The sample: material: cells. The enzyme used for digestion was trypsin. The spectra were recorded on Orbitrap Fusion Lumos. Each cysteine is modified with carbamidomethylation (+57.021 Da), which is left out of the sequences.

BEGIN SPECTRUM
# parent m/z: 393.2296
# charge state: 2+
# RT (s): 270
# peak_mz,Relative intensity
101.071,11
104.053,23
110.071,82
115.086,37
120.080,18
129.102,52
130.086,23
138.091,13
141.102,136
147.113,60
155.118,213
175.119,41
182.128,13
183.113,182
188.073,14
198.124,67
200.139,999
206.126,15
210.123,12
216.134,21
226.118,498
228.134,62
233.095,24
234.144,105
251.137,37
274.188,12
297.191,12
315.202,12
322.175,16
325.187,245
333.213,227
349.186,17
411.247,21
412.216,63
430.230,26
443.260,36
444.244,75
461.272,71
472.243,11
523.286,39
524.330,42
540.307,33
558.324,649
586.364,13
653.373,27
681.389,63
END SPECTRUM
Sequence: NLPQVSK [50%]; or NIPQVSK [50%]
The I/L forms fit the peaks equally well.
Peak labels (top candidate):
y1	147.113
y2	234.144
y3	333.213
y4	461.272
y5	558.324
b2	228.134
b3	325.187
y1-H2O	129.102
y1-NH3	130.086
y2-H2O	216.134
y3-H2O	315.202
y4-H2O	443.260
y4-NH3	444.244
y5-H2O	540.307
b2-H2O	210.123
a2	200.139
a3	297.191
int. PQ-CO	198.124
int. PQ	226.118
int. PQVS	412.216
imm(Q)	101.071